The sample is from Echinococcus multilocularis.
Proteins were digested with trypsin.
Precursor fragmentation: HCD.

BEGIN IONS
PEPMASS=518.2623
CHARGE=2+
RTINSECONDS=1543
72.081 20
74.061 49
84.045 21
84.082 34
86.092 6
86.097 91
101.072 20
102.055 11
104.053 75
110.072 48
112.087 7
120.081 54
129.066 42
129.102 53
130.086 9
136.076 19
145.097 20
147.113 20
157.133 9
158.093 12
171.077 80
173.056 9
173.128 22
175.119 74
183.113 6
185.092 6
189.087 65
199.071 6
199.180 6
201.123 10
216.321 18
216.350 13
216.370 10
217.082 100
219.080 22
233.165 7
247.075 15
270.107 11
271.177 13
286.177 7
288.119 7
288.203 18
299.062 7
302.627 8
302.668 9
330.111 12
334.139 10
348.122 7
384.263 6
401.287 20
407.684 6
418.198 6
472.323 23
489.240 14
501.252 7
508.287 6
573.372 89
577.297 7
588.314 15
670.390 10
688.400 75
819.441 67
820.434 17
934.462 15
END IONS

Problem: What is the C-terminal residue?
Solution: Arginine, R.

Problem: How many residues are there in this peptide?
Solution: Residues: 9.

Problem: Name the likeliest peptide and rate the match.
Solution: TDMDTALIR 0.99

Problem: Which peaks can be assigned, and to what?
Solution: 175.119 is y1, 288.203 is y2, 401.287 is y3, 472.323 is y4, 573.372 is y5, 688.400 is y6, 819.441 is y7, 934.462 is y8, 217.082 is b2, 348.122 is b3, 158.093 is y1-NH3, 271.177 is y2-NH3, 384.263 is y3-NH3, 670.390 is y6-H2O, 199.071 is b2-H2O, 330.111 is b3-H2O, 74.061 is a1, 189.087 is a2, 219.080 is int(DM-CO), 247.075 is int(DM), 270.107 is int(DTA-H2O), 286.177 is int(TAL), 288.119 is int(DTA), 86.097 is imm(L/I), 104.053 is imm(M), 112.087 is imm(R-NH3)

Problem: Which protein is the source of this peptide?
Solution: T complex protein 1 subunit zeta (EmuJ_000140900, A0A077RCZ4), residues 203 to 211.

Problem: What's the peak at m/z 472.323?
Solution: m/z 472.323 is y4: the last 4 residues (ALIR), charge 1+.

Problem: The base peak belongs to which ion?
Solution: mz=217.082; ion=b2; description=the first 2 residues (TD), charge 1+

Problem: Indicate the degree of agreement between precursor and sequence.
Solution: Expected m/z 518.2606; deviation +3.3 ppm.